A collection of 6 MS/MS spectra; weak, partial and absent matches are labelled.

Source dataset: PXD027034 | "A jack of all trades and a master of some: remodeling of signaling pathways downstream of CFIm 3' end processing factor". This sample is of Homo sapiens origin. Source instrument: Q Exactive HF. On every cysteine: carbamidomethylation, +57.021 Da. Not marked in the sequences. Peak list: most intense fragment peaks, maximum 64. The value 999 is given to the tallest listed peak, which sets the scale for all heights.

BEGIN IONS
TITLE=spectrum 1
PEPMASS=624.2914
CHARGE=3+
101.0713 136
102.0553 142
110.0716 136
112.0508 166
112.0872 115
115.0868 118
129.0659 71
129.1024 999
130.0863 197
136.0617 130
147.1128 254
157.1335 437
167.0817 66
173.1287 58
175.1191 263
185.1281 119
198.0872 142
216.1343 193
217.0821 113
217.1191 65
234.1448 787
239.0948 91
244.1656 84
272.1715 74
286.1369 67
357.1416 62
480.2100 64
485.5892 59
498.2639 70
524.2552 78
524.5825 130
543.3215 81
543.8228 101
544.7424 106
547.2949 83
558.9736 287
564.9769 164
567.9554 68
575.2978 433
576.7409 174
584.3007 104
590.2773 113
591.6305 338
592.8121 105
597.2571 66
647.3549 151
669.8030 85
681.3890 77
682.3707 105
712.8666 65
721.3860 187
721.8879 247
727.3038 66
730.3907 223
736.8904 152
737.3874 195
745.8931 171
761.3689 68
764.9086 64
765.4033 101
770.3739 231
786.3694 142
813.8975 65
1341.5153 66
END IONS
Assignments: none
Top hit: no reliable match

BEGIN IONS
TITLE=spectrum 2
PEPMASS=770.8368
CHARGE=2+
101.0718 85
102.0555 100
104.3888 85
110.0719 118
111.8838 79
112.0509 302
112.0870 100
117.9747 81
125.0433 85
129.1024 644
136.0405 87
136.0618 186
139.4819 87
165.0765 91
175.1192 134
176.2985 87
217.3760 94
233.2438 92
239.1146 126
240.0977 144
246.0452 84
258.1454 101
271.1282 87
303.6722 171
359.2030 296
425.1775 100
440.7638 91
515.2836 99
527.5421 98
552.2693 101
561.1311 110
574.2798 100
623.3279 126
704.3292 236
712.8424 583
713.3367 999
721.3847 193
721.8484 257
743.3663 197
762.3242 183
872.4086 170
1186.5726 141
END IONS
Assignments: none
Top hit: not identified

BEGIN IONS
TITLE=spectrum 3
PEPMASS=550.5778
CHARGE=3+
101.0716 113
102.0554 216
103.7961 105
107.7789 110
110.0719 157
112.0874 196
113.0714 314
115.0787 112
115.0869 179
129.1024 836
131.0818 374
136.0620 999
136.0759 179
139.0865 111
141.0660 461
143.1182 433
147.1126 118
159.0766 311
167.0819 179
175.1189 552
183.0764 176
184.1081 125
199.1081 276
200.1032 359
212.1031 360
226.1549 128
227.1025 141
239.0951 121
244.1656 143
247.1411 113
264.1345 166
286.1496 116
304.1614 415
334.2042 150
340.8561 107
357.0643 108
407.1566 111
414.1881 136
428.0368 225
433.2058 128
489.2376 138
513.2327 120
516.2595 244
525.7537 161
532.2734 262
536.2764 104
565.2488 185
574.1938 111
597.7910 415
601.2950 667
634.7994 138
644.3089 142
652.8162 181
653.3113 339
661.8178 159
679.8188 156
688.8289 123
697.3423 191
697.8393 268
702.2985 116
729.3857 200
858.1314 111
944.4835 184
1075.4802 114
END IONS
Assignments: 175.1189 = y(1) +R; 304.1614 = y(2) +E; 433.2058 = y(3) +E; 532.2734 = y(4) +V; 414.1881 = y(6) 2+ +KS(ph); 565.2488 = y(9) 2+ +SSQ; 159.0766 = b(2) +GT; 286.1496 = y(2)-H2O; 601.2950 = y(5)-H3PO4; 729.3857 = y(6)-H3PO4; 944.4835 = y(8)-H3PO4; 516.2595 = y(9)-H3PO4 2+; 597.7910 = y(10)-H3PO4 2+; 661.8178 = y(11)-H3PO4 2+; 702.2985 = y(11)-NH3 2+; 697.3423 = y(12)-H3PO4 2+; 141.0660 = b(2)-H2O; 212.1031 = b(3)-H2O; 131.0818 = a(2); 101.0716 = immonium Q; 102.0554 = immonium E; 112.0874 = immonium R-NH3; 136.0759 = immonium Y; 697.8393 = y(12)-H3PO4 2+ iso1
Top hit: GTAQYSSQKS(ph)VEER
Conf.: 99%
Calculated monoisotopic mass: 1648.7094 Da; Intensity explained: 44%; Protein's organism: Homo sapiens; Residues whose order the peaks leave open: G1-T2, A3-Y5, S6-Q8, K9-S10

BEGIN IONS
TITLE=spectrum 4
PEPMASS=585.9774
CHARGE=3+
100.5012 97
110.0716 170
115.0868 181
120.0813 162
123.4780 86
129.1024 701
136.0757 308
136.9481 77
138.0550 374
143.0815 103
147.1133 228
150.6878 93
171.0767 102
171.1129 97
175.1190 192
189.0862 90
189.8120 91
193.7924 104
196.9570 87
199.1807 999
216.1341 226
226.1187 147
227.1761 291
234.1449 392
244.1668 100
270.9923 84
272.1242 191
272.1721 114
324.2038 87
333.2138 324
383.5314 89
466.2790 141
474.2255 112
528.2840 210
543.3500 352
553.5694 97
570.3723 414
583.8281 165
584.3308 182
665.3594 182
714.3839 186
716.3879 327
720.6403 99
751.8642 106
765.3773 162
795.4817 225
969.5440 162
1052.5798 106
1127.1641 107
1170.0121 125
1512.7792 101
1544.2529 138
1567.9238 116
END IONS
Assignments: none
Top hit: unknown

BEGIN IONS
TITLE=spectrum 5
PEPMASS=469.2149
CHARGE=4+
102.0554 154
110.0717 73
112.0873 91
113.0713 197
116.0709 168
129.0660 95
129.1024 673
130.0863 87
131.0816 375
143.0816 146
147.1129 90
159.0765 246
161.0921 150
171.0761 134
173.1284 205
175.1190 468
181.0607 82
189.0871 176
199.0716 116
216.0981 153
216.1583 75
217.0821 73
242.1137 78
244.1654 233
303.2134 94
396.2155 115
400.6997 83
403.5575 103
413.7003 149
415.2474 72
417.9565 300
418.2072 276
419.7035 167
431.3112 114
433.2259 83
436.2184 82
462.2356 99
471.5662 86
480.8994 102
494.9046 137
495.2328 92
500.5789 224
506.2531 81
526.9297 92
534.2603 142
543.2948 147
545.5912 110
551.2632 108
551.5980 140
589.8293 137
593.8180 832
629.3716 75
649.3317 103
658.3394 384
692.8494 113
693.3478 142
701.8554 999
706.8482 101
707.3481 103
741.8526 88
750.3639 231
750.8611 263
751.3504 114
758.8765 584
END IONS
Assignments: 175.1190 = y(1) +R; 303.2134 = y(2) +K; 431.3112 = y(3) +K; 216.1583 = y(3) 2+; 159.0765 = b(2) +AS; 629.3716 = y(5)-H3PO4; 543.2948 = y(9)-H3PO4 2+; 593.8180 = y(10)-H3PO4 2+; 658.3394 = y(11)-H3PO4 2+; 701.8554 = y(12)-H3PO4 2+; 758.8765 = y(13)-H3PO4 2+; 242.1137 = b(3)-H2O; 131.0816 = a(2); 161.0921 = int ST-CO; 171.0761 = int ST-H2O; 189.0871 = int ST; 199.0716 = int SE-H2O; 216.0981 = int TN; 217.0821 = int SE; 102.0554 = immonium E; 112.0873 = immonium R-NH3
Top hit: ASTNSETNRGES(ph)EKKR
Conf.: 95%
Calculated monoisotopic mass: 1872.8327 Da; Intensity explained: 47%; Protein's organism: Homo sapiens; Residues whose order the peaks leave open: A1-S2, T3-E13

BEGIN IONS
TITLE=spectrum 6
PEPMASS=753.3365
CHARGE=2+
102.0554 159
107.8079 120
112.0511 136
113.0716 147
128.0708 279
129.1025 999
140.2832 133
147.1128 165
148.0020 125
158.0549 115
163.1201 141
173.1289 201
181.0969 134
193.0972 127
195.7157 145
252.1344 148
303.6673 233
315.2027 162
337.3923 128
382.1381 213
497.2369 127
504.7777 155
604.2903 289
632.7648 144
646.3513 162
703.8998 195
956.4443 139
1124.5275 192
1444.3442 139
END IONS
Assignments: none
Top hit: unassigned